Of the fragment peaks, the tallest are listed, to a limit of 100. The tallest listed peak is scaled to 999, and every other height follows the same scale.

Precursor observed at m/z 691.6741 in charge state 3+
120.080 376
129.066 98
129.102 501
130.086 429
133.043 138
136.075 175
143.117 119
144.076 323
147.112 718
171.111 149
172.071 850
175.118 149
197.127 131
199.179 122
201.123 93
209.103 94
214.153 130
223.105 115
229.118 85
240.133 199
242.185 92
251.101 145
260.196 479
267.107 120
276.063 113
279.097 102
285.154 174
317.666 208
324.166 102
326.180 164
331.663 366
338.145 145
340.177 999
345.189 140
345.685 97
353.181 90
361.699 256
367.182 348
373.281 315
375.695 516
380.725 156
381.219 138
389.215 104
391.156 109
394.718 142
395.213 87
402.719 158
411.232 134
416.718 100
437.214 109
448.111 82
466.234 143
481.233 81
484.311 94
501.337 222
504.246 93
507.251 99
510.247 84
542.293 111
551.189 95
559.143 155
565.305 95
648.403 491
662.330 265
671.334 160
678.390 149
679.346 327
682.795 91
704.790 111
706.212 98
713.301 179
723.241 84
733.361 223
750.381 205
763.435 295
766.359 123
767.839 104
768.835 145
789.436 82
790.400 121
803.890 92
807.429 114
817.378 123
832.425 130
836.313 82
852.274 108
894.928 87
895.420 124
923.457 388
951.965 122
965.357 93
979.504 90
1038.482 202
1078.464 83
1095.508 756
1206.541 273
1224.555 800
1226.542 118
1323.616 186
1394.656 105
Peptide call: [+43.0058]-QLKEHAVEGDC[+57.0215]DFQLLK
Confidence: very likely
Runners-up: none
Modified residues: carbamylation on the N-terminus and carbamidomethylation on C11
Molecular formula: C89H141N25O30S
Matched intensity: 68%
Bond coverage: 15 of 16
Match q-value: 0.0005
Source protein: Alpha-2-HS-glycoprotein (AHSG, P02765)
Protein positions: 104-120
Order not shown by the fragments: K3-E4
Fragment assignments:
y1: 147.112
y2: 260.196
y3: 373.281
y4: 501.337
y5: 648.403
y6: 763.435
y7: 923.457
y8: 1038.482
y9: 1095.508
y10: 1224.555
y11: 1323.616
y12: 1394.656
y13++: 766.359
y15++: 894.928
b1: 172.071
b2: 285.154
b4: 542.293
b5: 679.346
b5++: 340.177
b6: 750.381
b6++: 375.695
b12++: 713.301
y1-H2O: 129.102
y1-NH3: 130.086
y2-H2O: 242.185
y4-NH3: 484.311
y10-H2O: 1206.541
b5-NH3++: 331.663
b6-NH3: 733.361
b6-NH3++: 367.182
b7-NH3: 832.425
b7-NH3++: 416.718
b8-NH3++: 481.233
b12-NH3++: 704.790
a1: 144.076
AV-CO internal: 143.117
AV internal: 171.111
VE-CO internal: 201.123
HA internal: 209.103
VE internal: 229.118
EH internal: 267.107
DC[+57.0215] internal: 276.063
EHA internal: 338.145
FQL internal: 389.215
DFQ internal: 391.156
EHAV internal: 437.214
GDC[+57.0215]D internal: 448.111
C[+57.0215]DFQ internal: 551.189
imm(F): 120.080
imm(C(cam)): 133.043

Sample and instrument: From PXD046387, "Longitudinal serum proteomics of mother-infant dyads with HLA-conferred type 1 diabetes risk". The sample was taken from Homo sapiens. Serum proteomes were profiled longitudinally in mother-infant dyads with HLA-conferred type 1 diabetes susceptibility, where infants were weaned to extensively hydrolyzed or regular infant formula. Maternal samples were taken in pregnancy, at delivery and postpartum, and infant samples from cord blood onward, to study feeding effects, dyad correlations and perinatal and age-related changes. Enzyme used for proteolysis: trypsin. Instrument = Q Exactive HF; fragmentation = HCD.